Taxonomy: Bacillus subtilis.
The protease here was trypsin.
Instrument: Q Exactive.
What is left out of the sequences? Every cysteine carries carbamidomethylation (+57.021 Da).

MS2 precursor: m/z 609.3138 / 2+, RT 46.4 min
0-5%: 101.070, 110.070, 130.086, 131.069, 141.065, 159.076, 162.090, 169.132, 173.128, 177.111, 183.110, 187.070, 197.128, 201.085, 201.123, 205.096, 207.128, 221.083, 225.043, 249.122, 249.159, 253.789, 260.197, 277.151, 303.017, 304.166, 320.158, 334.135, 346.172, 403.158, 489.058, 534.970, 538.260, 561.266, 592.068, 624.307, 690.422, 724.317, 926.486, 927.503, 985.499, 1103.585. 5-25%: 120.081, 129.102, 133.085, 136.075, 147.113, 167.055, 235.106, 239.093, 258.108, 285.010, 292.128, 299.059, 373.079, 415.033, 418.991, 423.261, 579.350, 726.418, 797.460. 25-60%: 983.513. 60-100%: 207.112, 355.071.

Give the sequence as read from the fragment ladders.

Charge 2+ and m/z 609.3138 put the neutral mass of the precursor at 1216.613 Da.

y series (read from the C-terminus; start 19.018, water plus a proton):
y1 147.113: +128.095 = K
y2 260.197: +113.084 = L/I
y3 423.261: +163.064 = Y
y ion 579.350: +156.089 = a gap that may be R, or G + V (this step gives no order)
y ion 726.418: +147.068 = F
y ion 797.460: +71.042 = A
y ion 926.486: +129.026 = E
y ion 983.513: +57.027 = G
Intact peptide (MH+) less the final y ion: 234.11 = a gap that may be A + Y, or F + S, or H + P (this step gives no order)

From a start of one proton (1.007), the b ions read from the N-terminal end:
b2 235.106: +234.099 = a gap that may be A + Y, or F + S, or H + P (this step gives no order)
b3 292.128: +57.022 = G

These singly charged ions give only part of the sequence: {234.099}GEAF{156.089}YLK. Leu and Ile weigh the same, so both are written L.

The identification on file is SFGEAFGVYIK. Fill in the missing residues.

234.099 = SF (calculated 234.100)
156.089 = GV (calculated 156.090)
Its calculated mass is 1216.613 Da, and the precursor gives 1216.613.

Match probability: 0.99
Annotated peaks: 207.11 [a2] | 983.51 [y9] | 120.08 [imm F] | 235.11 [b2] | 797.46 [y7] | 423.26 [y3] | 579.35 [y5] | 726.42 [y6] | 147.11 [y1] | 292.13 [b3] | 136.08 [imm Y] | 129.10 [y1-H2O] | 258.11 [internal GEA] | 320.16 [internal GVY] | 130.09 [y1-NH3] | 926.49 [y8] | 187.07 [internal GE] | 260.20 [y2] | 159.08 [internal GE-CO] | 304.17 [internal FGV] | 403.16 [b4-H2O] | 205.10 [internal FG] | 201.09 [internal EA]